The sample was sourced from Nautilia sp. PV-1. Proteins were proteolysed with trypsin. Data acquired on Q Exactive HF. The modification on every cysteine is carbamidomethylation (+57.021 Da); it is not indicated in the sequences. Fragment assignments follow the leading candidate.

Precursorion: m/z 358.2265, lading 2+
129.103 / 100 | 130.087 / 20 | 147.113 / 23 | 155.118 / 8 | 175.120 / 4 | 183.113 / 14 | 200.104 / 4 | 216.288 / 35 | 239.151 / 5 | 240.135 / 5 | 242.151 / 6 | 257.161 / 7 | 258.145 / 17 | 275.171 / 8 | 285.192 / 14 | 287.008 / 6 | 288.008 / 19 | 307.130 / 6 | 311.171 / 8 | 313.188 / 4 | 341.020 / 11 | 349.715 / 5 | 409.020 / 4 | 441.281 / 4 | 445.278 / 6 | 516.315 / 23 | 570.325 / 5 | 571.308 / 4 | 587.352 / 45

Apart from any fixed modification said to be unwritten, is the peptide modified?
The answer is no.

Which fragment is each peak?
147.113: y1 +K | 275.171: y2 +Q | 445.278: y4 +GI | 516.315: y5 +A | 587.352: y6 +A | 441.281: b5 | 129.103: y1-H2O | 130.087: y1-NH3 | 257.161: y2-H2O | 258.145: y2-NH3 | 570.325: y6-NH3 | 183.113: b2-NH3 | 311.171: b4-NH3 | 349.715: prec-NH3(2+) | 200.104: internal-AAG | 242.151: internal-IQ | 313.188: internal-AAGI

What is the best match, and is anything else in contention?
KAAGIQK [almost certain, 99%]

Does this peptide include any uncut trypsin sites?
After K1; 1 in total.

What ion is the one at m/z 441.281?
Assignment for m/z 441.281: b5, i.e. the first 5 residues (KAAGI), charge 1+.

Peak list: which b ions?
b5.